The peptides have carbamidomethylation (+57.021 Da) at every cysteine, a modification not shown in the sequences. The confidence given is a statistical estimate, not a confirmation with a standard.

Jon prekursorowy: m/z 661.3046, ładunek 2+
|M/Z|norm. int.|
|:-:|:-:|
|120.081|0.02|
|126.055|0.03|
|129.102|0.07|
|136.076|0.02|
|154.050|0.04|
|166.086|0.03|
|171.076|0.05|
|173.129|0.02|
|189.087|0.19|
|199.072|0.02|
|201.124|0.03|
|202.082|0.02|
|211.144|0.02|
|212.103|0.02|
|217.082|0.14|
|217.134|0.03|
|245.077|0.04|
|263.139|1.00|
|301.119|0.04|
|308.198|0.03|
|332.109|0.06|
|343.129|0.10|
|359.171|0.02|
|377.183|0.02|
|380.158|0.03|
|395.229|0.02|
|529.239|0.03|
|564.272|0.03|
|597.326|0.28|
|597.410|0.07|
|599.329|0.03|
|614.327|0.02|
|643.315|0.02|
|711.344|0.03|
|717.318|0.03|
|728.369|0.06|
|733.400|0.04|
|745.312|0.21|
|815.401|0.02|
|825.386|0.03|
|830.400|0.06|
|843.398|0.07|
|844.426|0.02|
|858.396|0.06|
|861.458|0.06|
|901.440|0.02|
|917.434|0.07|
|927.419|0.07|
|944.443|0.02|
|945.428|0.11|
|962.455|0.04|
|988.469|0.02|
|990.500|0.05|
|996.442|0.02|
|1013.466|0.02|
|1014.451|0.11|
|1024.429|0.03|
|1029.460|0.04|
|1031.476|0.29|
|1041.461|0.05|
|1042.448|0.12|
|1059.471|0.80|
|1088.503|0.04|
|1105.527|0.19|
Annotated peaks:
- 166.086: y(1) +F
- 263.139: y(2) +P
- 377.183: y(3) +N
- 733.400: y(6) +RIS
- 861.458: y(7) +Q
- 990.500: y(8) +E
- 1105.527: y(9) +D
- 217.082: b(2) +SE
- 332.109: b(3) +D
- 745.312: b(6) +EQR
- 858.396: b(7) +I
- 945.428: b(8) +S
- 1059.471: b(9) +N
- 359.171: y(3)-H2O
- 844.426: y(7)-NH3
- 1088.503: y(9)-NH3
- 199.072: b(2)-H2O
- 927.419: b(8)-H2O
- 1041.461: b(9)-H2O
- 1042.448: b(9)-NH3
- 189.087: a(2)
- 717.318: a(6)
- 830.400: a(7)
- 917.434: a(8)
- 1031.476: a(9)
- 173.129: internal IS-CO
- 201.124: internal IS
- 202.082: internal SN
- 212.103: internal NP
- 245.077: internal ED
- 529.239: internal DEQR
- 120.081: immonium F
Proposed sequence: SEDEQRISNPF
Match probability: 99%
Alternative assignments: none
PTMs: none
Calculated monoisotopic mass: 1320.5946 Da
Error: +0.0 ppm
Matched intensity: 72%
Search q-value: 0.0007
Protein: Galectin (lec-5, G5EFI4)
Neutral mass: 1320.595 Da
Residues whose order the peaks leave open: S1-E2

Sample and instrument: Sample source (organism): Caenorhabditis elegans. Conditions of this sample: strain: syp-4::ha(ie29); gfp::cosa-1(meIs8); genotype: HA-tagged SYP-4, GFP-tagged COSA-1; material: meiotic nuclei from germline; time: young adult (48 hours after L1); medium: peptone-enriched nematode growth medium with E. coli OP50; treatment: bait: anti-HA antibody (SYP-4::HA); extract: anti-HA immunoprecipitation, in-gel digestion. Protein cleavage by chymotrypsin.